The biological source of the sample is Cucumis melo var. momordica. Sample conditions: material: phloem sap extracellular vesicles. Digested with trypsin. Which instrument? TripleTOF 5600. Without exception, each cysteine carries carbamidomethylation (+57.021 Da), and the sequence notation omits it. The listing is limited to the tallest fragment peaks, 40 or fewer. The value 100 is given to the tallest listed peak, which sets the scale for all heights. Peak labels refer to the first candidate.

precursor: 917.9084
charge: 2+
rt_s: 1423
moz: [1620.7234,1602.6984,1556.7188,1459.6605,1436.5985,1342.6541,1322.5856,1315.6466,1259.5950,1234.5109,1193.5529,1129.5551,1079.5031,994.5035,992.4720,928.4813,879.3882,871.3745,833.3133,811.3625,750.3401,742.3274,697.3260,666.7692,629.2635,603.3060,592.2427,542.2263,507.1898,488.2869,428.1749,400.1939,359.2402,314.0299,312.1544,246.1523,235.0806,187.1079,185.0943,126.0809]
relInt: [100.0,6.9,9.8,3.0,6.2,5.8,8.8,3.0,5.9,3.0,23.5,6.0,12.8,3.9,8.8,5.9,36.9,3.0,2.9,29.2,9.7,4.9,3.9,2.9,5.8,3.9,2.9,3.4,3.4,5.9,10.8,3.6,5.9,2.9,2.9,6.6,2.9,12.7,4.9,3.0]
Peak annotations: 246.15 y2; 359.24 y3; 488.29 y4; 603.31 y5; 750.34 y6; 879.39 y7; 992.47 y8; 1079.50 y9; 1193.55 y10; 1322.59 y11; 1620.72 y14; 312.15 b3; 1129.56 y10-CH4SO; 1459.66 y13-CH4SO; 1556.72 y14-CH4SO; 1602.70 y14-H2O; 187.11 a2; 428.17 int(PSNE)
Rank 1: DVPSNENSIEM(ox)DELAR
Reliability: 99%
Other possibilities: none
Formula: C73H119N21O32S
Theoretical neutral mass: 1833.8051 Da
Matched intensity: 71%
Bonds covered: 12 of 15
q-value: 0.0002
Protein match: Cysteine proteinase inhibitor (E5676_scaffold16G00640, A0A5A7UKU2)
Observed mass: 1833.802 Da